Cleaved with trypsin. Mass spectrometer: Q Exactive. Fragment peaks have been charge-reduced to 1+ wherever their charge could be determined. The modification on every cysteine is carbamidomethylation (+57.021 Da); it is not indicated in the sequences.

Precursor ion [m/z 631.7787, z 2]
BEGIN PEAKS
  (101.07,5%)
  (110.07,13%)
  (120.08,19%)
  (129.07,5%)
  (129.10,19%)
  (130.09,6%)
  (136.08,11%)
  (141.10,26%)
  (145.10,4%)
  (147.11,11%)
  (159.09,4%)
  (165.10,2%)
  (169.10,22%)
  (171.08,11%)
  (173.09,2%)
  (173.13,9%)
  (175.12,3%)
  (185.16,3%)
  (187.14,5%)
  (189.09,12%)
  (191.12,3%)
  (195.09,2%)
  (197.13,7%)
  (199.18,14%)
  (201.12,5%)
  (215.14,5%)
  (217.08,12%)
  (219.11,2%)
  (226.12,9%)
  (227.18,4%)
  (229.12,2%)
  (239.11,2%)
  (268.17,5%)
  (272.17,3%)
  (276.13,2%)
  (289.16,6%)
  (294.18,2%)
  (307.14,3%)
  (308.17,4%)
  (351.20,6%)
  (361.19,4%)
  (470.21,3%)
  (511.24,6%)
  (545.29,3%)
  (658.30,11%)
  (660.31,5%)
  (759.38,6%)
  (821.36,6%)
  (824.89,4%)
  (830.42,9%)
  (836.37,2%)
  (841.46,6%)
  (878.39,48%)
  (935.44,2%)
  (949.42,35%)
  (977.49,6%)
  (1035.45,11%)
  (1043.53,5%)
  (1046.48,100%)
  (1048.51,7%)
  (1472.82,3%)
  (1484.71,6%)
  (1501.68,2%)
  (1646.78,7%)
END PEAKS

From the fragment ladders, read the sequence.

A precursor at m/z 631.7787 with charge 2+ means a neutral mass of 1261.543 Da.

y series (read from the C-terminus; start 19.018, water plus a proton):
y1 147.11: +128.09 = K
y2 294.18: +147.07 = F
y3 351.20: +57.02 = G
y4 511.24: +160.04 = C(+57.02)
y5 658.30: +147.06 = F
y6 821.36: +163.06 = Y
y7 878.39: +57.03 = G
y8 949.42: +71.03 = A
y9 1046.48: +97.06 = P
Step from the last y ion to MH+: 216.07 = perhaps D + T, or E + S (order unknown)

Result: (216.07 Da)PAGYFCGFK, incomplete where a mass is shown.

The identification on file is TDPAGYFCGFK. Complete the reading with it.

TD weighs 216.075, for the gap of 216.07.
Its calculated mass is 1261.544 Da, and the precursor gives 1261.543.

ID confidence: 99%
Peak assignments:
* 101.07 = internal AG-CO
* 120.08 = F immonium
* 129.07 = internal AG
* 129.10 = y1-H2O
* 130.09 = y1-NH3
* 136.08 = Y immonium
* 141.10 = internal PA-CO
* 147.11 = y1
* 169.10 = internal PA
* 189.09 = a2
* 217.08 = b2
* 226.12 = internal PAG
* 294.18 = y2
* 351.20 = y3
* 511.24 = y4
* 658.30 = y5
* 821.36 = y6
* 878.39 = y7
* 949.42 = y8
* 1046.48 = y9